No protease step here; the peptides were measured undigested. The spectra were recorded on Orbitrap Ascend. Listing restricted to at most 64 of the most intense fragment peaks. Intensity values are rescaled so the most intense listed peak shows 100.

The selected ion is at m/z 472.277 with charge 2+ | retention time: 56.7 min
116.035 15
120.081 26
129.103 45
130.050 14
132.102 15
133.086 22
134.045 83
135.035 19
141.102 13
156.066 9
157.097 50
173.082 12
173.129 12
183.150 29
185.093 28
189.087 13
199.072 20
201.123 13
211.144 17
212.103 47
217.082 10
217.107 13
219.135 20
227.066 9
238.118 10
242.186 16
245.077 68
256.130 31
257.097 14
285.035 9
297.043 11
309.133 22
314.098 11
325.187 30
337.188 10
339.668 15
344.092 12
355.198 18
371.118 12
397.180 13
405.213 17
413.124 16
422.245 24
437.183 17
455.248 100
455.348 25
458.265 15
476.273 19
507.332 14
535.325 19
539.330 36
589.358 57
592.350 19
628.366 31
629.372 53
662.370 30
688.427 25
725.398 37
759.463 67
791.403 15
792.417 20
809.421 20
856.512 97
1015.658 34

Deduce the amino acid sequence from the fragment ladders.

The precursor appears at m/z 472.277 with charge 2+; its neutral mass is 942.539 Da.

From the C-terminus, the y series, with water plus one proton (19.018) as its origin:
y1 132.102: +113.084 = L/I
y? 476.273: +344.171 = a stretch that the mass alone does not identify
y? 589.358: +113.085 = L/I
y? 688.427: +99.069 = V
y? 759.463: +71.036 = A
y? 856.512: +97.049 = P
From: last y ion; to: whole peptide (MH+); difference: 87.03 = S

In the b series, reading runs from the N-terminus and begins at a proton (1.007):
b2 185.093: +184.086 = perhaps P + S (order unknown)
b3 256.130: +71.037 = A
b4 355.198: +99.068 = V

So far the sequence reads SPAVL[gap 344.171]L, with masses in place of the unread parts. Read L as L or I.

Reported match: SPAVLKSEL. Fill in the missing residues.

The gap of 344.171 is KSE, calculated 344.170.
The peptide's calculated mass is 942.539 Da.

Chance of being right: 0.99
Fragment ions:
132.102,y1
157.097,a2
185.093,b2
238.118,b3-H2O
256.130,b3
337.188,b4-H2O
355.198,b4
458.265,y4-H2O
476.273,y4
589.358,y5
688.427,y6
759.463,y7
856.512,y8